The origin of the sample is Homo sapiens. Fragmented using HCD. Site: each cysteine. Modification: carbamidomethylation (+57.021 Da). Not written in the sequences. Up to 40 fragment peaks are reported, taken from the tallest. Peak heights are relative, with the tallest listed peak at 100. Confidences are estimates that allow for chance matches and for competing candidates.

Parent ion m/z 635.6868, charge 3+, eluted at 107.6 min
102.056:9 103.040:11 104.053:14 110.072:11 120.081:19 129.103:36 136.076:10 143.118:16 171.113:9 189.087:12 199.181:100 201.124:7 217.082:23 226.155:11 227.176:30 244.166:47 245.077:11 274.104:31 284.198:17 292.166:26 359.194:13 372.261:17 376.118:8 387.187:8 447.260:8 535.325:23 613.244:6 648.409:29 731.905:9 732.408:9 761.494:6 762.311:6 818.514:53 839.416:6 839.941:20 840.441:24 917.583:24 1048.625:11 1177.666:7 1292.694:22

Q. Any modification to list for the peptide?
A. No reportable modification.

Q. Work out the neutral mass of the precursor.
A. First m/z − 1.00728, then × 3: 1904.039 Da.

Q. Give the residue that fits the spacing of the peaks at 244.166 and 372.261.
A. Gap 128.095: lysine (K), residue mass 128.095.

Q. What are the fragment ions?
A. [(102.056, "imm. E"), (104.053, "imm. M"), (129.103, "y1-H2O"), (136.076, "imm. Y"), (143.118, "internal-GI-CO"), (171.113, "internal-GI"), (189.087, "internal-SE-CO"), (199.181, "a2"), (201.124, "internal-LS"), (217.082, "internal-SE"), (226.155, "y2-H2O"), (227.176, "b2"), (244.166, "y2"), (245.077, "internal-DE"), (274.104, "internal-SEG"), (284.198, "internal-GII"), (292.166, "internal-YK"), (372.261, "y3"), (376.118, "internal-DEM"), (387.187, "internal-LSEG"), (447.260, "internal-GIIY"), (535.325, "y4"), (648.409, "y5"), (731.905, "y13 2+"), (732.408, "y13 2+ iso1"), (761.494, "y6"), (818.514, "y7"), (839.416, "b8-H2O"), (839.941, "y15 2+"), (840.441, "y15 2+ iso1"), (917.583, "y8"), (1048.625, "y9"), (1177.666, "y10"), (1292.694, "y11")]

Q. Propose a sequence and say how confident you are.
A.
- LLSEGIDEMVGIIYKPK [almost certain, 99%]